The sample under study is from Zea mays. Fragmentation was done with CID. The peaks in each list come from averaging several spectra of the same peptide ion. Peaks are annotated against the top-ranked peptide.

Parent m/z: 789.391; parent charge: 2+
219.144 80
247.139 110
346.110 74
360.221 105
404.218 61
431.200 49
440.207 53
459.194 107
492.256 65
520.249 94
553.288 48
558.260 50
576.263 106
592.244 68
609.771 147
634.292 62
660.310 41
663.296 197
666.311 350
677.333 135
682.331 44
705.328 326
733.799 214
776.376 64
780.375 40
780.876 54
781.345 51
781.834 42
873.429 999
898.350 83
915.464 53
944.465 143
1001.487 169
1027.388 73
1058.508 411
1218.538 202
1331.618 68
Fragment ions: 404.218 (y3+); 576.263 (y5+); 663.296 (y6+); 776.376 (y7+); 873.429 (y8+); 944.465 (y9+); 1001.487 (y10+); 1058.508 (y11+); 1218.538 (y12+); 609.771 (y12++); 1331.618 (y13+); 666.311 (y13++); 247.139 (b2+); 360.221 (b3+); 520.249 (b4+); 634.292 (b6+); 705.328 (b7+); 915.464 (b9+); 558.260 (y5-H2O+); 219.144 (a2+); 492.256 (a4+); 677.333 (a7+); 780.375 (p-H2O++); 346.110 (int. C[+57.0215]GGA); 780.876 (p-H2O++ isotope)
Candidate: FVLC[+57.0215]GGAPLSGDTQR [99%]
Intensity explained: 83%
Cleavages seen: 10 of 14
Order not shown by the fragments: F1-V2, G11-D12, T13-R15